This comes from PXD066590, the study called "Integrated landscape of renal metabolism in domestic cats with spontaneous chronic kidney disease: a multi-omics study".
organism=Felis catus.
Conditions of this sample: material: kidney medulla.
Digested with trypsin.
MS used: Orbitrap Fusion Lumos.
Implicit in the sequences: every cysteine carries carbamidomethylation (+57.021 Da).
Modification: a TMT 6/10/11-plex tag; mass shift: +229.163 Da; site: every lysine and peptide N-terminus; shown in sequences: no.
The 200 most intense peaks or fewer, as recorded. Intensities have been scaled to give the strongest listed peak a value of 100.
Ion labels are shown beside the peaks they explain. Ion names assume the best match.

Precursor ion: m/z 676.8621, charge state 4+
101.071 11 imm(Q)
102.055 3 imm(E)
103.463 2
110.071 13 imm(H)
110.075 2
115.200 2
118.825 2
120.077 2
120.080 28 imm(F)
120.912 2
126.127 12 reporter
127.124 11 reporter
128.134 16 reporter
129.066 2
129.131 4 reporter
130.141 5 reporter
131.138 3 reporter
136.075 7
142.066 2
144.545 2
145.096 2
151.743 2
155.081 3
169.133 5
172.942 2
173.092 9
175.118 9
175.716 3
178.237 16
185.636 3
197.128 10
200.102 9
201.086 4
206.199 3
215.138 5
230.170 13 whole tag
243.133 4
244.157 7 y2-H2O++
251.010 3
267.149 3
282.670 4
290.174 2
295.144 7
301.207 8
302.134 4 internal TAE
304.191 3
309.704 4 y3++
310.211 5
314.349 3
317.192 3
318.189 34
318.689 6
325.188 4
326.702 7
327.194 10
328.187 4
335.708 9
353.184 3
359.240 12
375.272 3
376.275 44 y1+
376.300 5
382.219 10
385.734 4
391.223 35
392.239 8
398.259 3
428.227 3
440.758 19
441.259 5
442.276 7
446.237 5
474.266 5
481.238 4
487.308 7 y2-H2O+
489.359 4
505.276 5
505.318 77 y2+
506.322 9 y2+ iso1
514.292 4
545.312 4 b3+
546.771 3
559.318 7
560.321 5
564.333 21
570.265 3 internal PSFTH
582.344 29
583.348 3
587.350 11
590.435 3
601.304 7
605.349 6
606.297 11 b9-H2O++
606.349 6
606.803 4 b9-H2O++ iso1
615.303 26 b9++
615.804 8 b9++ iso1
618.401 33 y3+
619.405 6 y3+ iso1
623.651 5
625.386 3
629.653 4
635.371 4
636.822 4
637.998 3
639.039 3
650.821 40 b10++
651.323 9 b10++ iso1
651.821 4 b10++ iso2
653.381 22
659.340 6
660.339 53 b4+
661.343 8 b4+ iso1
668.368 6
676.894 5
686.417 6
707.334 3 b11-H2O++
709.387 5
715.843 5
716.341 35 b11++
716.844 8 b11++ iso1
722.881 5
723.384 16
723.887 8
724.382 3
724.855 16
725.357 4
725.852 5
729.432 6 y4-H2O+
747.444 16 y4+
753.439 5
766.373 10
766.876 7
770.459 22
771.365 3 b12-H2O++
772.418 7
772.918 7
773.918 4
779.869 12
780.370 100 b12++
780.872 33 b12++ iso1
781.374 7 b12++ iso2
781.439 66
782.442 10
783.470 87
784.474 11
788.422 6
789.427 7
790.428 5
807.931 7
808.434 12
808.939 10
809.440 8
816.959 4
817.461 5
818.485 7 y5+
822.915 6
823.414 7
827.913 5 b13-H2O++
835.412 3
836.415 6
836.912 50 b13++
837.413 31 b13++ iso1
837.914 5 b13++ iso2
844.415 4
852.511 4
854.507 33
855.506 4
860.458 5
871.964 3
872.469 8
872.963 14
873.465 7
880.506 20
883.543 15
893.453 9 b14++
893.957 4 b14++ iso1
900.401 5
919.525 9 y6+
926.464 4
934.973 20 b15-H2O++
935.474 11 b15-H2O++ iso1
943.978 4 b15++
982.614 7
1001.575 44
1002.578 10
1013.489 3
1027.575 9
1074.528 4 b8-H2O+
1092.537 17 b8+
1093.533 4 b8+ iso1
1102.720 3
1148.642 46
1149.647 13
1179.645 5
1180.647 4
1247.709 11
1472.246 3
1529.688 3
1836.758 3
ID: DSLDPSFTHAMQLLTAEIEK
Conf.: 0.99
Lower-ranked matches: none close
Modified residues: only the fixed ones | Chemical formula: C114[13C]8H196N26[15N]2O38S | Backbone bonds with an ion: 14 of 19 | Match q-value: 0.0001 | From protein: K Homology domain-containing protein (KHDRBS1, A0ABI8AL60) | Location: 112-131 | Organism: Felis catus | Neutral mass: 2703.419 Da | Order not shown by the fragments: D1-L3, P5-T8